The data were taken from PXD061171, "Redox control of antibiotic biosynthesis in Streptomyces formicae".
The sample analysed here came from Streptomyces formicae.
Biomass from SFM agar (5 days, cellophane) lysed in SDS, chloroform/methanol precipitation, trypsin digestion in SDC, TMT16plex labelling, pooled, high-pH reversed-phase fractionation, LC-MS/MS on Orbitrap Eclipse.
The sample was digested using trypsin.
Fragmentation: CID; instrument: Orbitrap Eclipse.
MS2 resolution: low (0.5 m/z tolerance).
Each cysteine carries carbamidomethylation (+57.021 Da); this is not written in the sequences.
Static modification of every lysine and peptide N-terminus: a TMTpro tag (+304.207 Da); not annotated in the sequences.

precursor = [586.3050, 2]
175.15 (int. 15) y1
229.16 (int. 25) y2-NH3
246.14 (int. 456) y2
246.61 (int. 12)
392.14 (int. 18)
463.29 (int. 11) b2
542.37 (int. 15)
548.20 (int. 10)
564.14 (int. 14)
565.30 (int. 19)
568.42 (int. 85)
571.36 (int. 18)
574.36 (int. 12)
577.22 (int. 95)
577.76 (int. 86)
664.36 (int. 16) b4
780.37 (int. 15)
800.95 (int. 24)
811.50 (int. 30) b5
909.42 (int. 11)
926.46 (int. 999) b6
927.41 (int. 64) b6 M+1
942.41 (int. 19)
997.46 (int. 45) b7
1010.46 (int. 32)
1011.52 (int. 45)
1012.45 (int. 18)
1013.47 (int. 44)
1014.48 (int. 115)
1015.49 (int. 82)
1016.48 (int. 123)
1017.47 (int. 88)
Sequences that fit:
  SANSFDAR (confidence 99%)
Mods: only the fixed ones; Calculated mass: 1170.5954 Da; Mass error: +0.0 ppm; Cleavages seen: 5 of 7; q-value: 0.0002; Order taken from the database: S1-A2, N3-S4